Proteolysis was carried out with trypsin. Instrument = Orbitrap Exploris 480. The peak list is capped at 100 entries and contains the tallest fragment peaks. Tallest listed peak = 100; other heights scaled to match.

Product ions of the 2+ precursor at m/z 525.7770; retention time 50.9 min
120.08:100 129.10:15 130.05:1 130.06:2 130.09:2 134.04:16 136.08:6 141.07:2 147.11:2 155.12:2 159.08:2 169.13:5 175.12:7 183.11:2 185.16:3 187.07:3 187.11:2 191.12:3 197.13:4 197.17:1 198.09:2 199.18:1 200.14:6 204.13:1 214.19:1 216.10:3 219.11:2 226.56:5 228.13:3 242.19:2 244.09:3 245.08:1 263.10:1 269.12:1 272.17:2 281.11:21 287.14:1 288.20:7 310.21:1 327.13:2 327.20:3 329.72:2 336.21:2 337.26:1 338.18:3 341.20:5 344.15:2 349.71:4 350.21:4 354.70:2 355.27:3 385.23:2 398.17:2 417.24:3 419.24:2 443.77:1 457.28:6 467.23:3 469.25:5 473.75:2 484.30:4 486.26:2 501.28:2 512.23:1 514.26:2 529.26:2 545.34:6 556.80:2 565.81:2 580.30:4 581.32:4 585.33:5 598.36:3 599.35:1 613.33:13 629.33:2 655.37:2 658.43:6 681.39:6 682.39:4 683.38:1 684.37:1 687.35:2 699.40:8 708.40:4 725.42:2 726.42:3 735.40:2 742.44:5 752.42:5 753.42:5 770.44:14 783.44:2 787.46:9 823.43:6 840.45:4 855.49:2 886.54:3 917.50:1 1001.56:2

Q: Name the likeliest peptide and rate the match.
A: KLLENTAFD
Confidence: 99%

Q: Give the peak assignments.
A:
| m/z | ion |
|---|---|
| 120.08 | F immonium |
| 134.04 | y1 |
| 191.12 | internal AF-CO |
| 198.09 | internal NT-H2O |
| 214.19 | a2 |
| 216.10 | internal NT |
| 219.11 | internal AF |
| 242.19 | b2 |
| 244.09 | internal EN |
| 263.10 | y2-H2O |
| 269.12 | internal NTA-H2O |
| 281.11 | y2 |
| 287.14 | internal NTA |
| 337.26 | b3-H2O |
| 341.20 | b6-H2O++ |
| 350.21 | b6++ |
| 355.27 | b3 |
| 484.30 | b4 |
| 581.32 | b5-NH3 |
| 598.36 | b5 |
| 681.39 | b6-H2O |
| 682.39 | b6-NH3 |
| 699.40 | b6 |
| 742.44 | a7 |
| 752.42 | b7-H2O |
| 753.42 | b7-NH3 |
| 770.44 | b7 |
| 917.50 | b8 |

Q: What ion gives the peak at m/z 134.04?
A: Peak at m/z 134.04, assigned y1: the last residue (D), charge 1+.

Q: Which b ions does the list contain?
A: b2, b3, b4, b5, b6, b7 and b8.

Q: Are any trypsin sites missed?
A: Missed cleavages: 1; C-terminal to K1.

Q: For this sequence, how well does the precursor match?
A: That is an error of +0.1 ppm, since the calculated m/z is 525.7769.